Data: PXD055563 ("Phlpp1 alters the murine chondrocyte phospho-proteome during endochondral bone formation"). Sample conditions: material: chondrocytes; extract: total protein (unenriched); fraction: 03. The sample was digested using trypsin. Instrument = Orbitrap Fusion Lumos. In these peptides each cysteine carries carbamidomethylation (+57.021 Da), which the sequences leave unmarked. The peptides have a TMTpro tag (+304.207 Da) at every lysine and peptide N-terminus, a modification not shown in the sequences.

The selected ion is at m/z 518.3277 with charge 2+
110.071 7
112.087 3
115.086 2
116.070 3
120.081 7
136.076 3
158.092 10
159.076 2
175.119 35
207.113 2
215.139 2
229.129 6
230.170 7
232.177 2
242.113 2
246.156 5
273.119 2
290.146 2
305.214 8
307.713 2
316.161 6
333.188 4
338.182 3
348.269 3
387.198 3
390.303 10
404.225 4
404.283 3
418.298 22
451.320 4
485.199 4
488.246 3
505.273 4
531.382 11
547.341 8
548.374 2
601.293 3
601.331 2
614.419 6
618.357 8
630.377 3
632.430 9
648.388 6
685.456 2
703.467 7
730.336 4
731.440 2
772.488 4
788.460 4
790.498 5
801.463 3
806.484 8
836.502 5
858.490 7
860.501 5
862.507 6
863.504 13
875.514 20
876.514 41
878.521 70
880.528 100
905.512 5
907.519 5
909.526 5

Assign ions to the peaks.
175.119 y1; 246.156 y2; 333.188 y3; 404.225 y4; 505.273 y5; 618.357 y6; 418.298 b1; 531.382 b2; 632.430 b3; 703.467 b4; 790.498 b5; 158.092 y1-NH3; 229.129 y2-NH3; 316.161 y3-NH3; 387.198 y4-NH3; 488.246 y5-NH3; 601.331 y6-NH3; 614.419 b3-H2O; 685.456 b4-H2O; 772.488 b5-H2O; 390.303 a1; 112.087 immonium R-NH3; 305.214 cleaved tag

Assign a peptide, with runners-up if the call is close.
LLTASAR
Confidence: 0.99
Alternative assignments: none

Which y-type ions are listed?
y1, y2, y3, y4, y5 and y6.

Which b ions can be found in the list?
b1, b2, b3, b4 and b5.

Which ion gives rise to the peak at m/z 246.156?
m/z 246.156 is labelled y2, which refers to the last 2 residues (AR), charge 1+.

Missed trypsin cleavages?
Missed sites: 0.